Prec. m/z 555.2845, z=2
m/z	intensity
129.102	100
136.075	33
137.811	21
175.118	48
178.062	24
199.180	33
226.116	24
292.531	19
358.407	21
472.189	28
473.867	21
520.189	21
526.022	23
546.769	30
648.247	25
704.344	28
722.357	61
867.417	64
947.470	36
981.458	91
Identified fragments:
y1 175.12
y6 704.34
y7 867.42
y8 981.46
b2-NH3 226.12
prec-NH3^2 546.77
Y immonium 136.08
Candidates, best first:
  KNYSEDVVR - 0.99
PTMs: none
Elemental formula: C47H76N14O17
Precursor error: +2.8 ppm
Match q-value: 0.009
Protein: DNA-directed RNA polymerase II subunit RPB1 (ama-1, P16356)
Position in protein: 926-934
Taxon: Caenorhabditis elegans
Observed mass: 1108.554 Da

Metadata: In terms of species, the sample is from Caenorhabditis elegans. Sample details: material: embryos; treatment: heat stress (26 °C); extract: GFP-Trap immunoprecipitation. Digested with trypsin. Fragmentation: HCD; instrument: Orbitrap Exploris 480.